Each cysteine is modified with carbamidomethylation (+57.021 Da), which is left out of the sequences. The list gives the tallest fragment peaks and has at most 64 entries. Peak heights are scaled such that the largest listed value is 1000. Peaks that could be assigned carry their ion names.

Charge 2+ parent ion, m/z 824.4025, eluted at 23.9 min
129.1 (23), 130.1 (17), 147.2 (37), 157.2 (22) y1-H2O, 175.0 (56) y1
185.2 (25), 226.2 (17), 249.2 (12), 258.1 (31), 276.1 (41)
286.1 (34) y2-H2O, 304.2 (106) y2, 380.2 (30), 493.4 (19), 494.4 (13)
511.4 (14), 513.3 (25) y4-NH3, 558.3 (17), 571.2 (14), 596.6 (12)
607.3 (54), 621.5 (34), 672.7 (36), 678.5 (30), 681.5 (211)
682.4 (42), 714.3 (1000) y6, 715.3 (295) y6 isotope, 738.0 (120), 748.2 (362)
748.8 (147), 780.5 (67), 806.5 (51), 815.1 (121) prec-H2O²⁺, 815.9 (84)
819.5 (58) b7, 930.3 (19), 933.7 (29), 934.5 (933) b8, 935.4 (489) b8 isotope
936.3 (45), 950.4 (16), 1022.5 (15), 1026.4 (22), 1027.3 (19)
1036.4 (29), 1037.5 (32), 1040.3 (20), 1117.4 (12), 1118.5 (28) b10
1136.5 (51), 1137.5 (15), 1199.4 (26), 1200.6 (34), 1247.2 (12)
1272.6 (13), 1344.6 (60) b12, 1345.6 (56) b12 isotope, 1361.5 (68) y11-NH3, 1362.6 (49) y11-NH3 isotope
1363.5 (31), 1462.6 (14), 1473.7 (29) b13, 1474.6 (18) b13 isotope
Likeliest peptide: AVVYRETDPSPEER
Confidence: 90%
Other possibilities: none
Mass error: +0.3 ppm
Protein match: Band 4.1-like protein 1 (Epb41l1, Q9Z2H5)
Location: 859-872

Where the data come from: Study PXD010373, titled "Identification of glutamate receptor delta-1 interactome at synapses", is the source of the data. Sample from Mus musculus. Recorded for this sample: strain: Swiss; material: brain synaptic membrane fraction; time: postnatal day 15; extract: immunoprecipitation, on-bead tryptic digest. enzyme=trypsin. MS/MS on Orbitrap Fusion Lumos, fragmentation by HCD. The fragment scans are low resolution (about ±0.5 m/z).